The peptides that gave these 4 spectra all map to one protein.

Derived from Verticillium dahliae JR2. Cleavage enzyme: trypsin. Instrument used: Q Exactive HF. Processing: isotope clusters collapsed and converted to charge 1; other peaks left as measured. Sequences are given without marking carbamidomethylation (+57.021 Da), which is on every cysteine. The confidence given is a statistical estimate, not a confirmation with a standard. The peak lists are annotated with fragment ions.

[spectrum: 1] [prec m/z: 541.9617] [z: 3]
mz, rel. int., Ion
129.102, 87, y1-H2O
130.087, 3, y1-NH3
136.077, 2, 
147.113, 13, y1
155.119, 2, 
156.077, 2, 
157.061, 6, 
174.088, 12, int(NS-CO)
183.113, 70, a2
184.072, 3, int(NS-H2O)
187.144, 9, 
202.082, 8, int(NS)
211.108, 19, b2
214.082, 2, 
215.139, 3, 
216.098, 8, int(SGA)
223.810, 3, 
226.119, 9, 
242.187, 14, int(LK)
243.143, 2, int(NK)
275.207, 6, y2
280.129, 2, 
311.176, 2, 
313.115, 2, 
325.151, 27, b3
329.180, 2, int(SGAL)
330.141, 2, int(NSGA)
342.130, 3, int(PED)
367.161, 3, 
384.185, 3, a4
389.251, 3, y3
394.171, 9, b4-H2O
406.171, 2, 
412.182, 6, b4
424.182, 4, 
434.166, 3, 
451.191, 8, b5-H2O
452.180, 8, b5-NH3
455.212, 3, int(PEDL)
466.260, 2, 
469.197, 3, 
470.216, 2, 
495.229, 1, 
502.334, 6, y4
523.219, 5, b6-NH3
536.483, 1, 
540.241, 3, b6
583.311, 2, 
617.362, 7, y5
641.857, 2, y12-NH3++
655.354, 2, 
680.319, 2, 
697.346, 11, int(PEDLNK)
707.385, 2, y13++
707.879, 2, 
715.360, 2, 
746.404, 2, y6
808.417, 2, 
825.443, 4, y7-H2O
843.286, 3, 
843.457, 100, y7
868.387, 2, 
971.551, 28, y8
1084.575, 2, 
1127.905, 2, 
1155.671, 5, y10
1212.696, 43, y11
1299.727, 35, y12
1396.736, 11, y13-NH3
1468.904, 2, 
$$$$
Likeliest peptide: [-17.0265]-QVNSGALKPEDLNKK
Confidence: high, 99%

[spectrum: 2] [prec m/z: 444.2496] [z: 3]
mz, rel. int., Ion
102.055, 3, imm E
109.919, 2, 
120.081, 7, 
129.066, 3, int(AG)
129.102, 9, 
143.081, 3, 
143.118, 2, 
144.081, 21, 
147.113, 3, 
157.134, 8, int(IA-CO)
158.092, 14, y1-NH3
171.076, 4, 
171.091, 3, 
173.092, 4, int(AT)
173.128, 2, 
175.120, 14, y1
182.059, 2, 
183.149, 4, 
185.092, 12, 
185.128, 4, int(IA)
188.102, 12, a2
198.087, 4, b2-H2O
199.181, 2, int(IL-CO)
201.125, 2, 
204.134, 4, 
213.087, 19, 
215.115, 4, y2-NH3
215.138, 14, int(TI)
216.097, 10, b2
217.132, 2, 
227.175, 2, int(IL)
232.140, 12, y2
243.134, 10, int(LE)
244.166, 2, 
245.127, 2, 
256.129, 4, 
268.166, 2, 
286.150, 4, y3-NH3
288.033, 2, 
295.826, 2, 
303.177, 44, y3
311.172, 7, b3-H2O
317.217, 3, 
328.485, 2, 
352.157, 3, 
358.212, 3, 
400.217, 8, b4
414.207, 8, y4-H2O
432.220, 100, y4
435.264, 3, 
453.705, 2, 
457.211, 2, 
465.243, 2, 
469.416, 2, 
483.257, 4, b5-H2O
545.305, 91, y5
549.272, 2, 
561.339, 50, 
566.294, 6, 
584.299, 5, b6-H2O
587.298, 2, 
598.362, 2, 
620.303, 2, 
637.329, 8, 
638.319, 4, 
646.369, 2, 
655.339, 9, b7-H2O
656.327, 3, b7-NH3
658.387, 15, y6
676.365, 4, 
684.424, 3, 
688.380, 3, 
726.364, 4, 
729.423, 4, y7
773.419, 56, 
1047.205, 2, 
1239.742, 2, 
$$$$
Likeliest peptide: NTIATTAILEAGR
Confidence: high, 99%

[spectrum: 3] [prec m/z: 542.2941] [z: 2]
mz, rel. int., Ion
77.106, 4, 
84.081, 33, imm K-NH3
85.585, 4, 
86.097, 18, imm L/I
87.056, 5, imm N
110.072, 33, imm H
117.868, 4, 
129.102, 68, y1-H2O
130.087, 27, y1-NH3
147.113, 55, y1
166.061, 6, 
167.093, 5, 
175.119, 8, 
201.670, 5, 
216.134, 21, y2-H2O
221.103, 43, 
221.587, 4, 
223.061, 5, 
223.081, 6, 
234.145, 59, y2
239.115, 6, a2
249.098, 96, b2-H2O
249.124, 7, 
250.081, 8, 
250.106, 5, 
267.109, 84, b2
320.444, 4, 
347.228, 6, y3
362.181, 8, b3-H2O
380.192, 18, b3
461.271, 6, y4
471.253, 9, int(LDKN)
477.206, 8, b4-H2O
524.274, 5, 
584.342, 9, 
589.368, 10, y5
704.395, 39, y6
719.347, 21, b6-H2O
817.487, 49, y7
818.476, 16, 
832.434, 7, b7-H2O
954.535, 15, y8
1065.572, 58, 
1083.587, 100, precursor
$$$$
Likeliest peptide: EHLDKNISK
Confidence: high, 99%

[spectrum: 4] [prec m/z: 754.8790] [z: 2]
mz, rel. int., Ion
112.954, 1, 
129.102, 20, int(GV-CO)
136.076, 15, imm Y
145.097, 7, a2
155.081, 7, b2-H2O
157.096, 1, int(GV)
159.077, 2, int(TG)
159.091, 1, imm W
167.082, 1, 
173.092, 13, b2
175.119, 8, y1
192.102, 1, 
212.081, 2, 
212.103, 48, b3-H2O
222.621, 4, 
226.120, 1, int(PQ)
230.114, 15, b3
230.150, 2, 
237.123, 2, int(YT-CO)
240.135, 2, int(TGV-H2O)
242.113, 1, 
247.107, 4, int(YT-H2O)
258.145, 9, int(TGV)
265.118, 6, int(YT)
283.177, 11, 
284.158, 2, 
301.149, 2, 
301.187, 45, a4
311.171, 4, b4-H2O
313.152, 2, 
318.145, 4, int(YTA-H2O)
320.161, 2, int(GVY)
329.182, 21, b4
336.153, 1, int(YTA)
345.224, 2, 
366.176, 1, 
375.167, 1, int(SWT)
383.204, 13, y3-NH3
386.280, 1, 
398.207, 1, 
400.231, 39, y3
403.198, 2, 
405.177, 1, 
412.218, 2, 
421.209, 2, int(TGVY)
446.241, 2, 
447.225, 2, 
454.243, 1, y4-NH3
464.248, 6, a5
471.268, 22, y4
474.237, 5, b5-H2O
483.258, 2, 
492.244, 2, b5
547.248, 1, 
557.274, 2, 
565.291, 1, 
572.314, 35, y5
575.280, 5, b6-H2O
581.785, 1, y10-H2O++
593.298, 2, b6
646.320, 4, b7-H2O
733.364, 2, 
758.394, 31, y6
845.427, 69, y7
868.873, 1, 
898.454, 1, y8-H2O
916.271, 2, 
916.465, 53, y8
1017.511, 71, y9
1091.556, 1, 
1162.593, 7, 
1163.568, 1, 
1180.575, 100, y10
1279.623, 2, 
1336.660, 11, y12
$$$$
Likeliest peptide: ATGVYTASWTAPQR
Confidence: high, 99%

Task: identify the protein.
Gfo/Idh/MocA-like oxidoreductase N-terminal domain-containing protein (BJF96_g6071, A0A2J8C1F0).

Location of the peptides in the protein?
EHLDKNISK (65-73), ATGVYTASWTAPQR (275-288), QVNSGALKPEDLNKK (363-377), NTIATTAILEAGR (384-396).

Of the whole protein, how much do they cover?
The peptides cover 51 of the 417 residues, i.e. 12%.